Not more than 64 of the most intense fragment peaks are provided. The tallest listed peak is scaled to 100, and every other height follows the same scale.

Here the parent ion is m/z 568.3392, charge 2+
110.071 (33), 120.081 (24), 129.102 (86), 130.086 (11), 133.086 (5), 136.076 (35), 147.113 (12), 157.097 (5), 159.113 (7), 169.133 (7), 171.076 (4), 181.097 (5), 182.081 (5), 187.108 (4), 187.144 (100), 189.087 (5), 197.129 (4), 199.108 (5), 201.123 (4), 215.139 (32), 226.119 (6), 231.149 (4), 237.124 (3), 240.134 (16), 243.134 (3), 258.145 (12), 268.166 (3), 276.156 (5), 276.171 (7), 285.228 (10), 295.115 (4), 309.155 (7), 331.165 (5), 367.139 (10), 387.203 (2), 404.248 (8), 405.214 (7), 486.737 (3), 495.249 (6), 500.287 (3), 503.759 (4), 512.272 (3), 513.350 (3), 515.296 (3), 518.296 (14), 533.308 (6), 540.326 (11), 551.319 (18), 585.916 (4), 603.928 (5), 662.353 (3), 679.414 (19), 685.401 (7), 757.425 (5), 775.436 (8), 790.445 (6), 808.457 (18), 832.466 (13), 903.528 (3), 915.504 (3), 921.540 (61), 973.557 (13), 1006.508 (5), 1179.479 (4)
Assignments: y1 +K = 147.113; y2 +E = 276.156; y3 +K = 404.248; y4 +F = 551.319; y5 +K = 679.414; y6 +E = 808.457; y7 +L = 921.540; b2 +TI = 215.139; y1-H2O = 129.102; y1-NH3 = 130.086; y2-H2O = 258.145; y4-H2O = 533.308; y6-H2O = 790.445; y7-H2O = 903.528; b2-H2O = 197.129; a2 = 187.144; int. LE = 243.134; int. KF = 276.171; int. EKF-H2O = 387.203; int. EKF = 405.214; int. LEKF = 518.296; imm F = 120.081
Best candidate: TILEKFKEK
How sure: confident
Modifications: none; Elemental formula: C53H90N12O15; Bond coverage: 7 of 8; Species: Homo sapiens; Order not fixed by the main ion series: T1-I2

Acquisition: Sample from Homo sapiens. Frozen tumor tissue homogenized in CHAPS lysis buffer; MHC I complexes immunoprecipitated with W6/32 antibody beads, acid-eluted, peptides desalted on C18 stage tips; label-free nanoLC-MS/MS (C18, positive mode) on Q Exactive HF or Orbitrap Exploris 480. The sample: material: lung tumor tissue; clinical group: non-small cell lung carcinoma; extract: MHC class I immunoprecipitation (W6/32), eluted peptides. These are peptides measured without any protease digest.